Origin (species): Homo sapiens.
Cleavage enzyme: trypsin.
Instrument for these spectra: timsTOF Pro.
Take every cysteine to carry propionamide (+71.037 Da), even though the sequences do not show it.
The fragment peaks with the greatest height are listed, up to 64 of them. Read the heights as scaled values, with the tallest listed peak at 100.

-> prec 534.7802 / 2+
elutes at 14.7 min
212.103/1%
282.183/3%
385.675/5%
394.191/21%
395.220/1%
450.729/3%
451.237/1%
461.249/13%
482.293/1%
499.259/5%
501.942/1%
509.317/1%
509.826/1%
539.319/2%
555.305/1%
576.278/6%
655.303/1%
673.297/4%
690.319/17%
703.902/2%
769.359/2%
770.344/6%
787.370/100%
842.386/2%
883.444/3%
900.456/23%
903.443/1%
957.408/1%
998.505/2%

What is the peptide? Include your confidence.
#1 APLPNDSQAR (99%)

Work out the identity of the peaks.
| m/z | ion |
|---|---|
| 212.103 | PN internal |
| 282.183 | b3 |
| 385.675 | y7-NH3++ |
| 394.191 | y7++ |
| 450.729 | y8++ |
| 461.249 | y4 |
| 499.259 | y9++ |
| 576.278 | y5 |
| 673.297 | y6-NH3 |
| 690.319 | y6 |
| 769.359 | y7-H2O |
| 770.344 | y7-NH3 |
| 787.370 | y7 |
| 883.444 | y8-NH3 |
| 900.456 | y8 |

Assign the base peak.
m/z 787.370 is identified as y7, representing the last 7 residues (PNDSQAR), charge 1+.